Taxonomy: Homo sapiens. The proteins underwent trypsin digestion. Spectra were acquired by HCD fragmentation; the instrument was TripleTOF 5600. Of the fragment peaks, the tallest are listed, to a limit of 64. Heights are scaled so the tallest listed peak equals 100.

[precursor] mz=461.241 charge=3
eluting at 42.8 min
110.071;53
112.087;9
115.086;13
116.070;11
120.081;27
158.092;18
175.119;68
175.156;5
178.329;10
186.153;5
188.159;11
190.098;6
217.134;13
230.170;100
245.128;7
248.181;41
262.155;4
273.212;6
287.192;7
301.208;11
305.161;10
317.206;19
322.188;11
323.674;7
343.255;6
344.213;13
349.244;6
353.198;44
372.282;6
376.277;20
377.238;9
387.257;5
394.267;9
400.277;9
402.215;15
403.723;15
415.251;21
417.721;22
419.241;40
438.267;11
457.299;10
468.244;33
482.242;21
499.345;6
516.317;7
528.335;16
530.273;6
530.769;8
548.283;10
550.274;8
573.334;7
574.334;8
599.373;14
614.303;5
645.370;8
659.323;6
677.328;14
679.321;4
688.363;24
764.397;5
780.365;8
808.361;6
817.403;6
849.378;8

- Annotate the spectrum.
  175.119 -> y1; 322.188 -> y2; 419.241 -> y3; 548.283 -> y4; 677.328 -> y5; 849.378 -> y7; 377.238 -> b1; 353.198 -> b4²⁺; 417.721 -> b5²⁺; 482.242 -> b6²⁺; 530.769 -> b7²⁺; 158.092 -> y1-NH3; 305.161 -> y2-NH3; 402.215 -> y3-NH3; 530.273 -> y4-H2O; 659.323 -> y5-H2O; 516.317 -> b2-NH3; 573.334 -> b3-NH3; 688.363 -> b4-NH3; 817.403 -> b5-NH3; 349.244 -> a1; 112.087 -> imm(R-NH3); 120.081 -> imm(F); 230.170 -> intact tag

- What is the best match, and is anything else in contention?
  {"(+229.16)-FRGDEEPFR": 0.99}

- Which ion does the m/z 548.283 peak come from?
  The annotation at m/z 548.283 is y4, which stands for the last 4 residues (EPFR), charge 1+.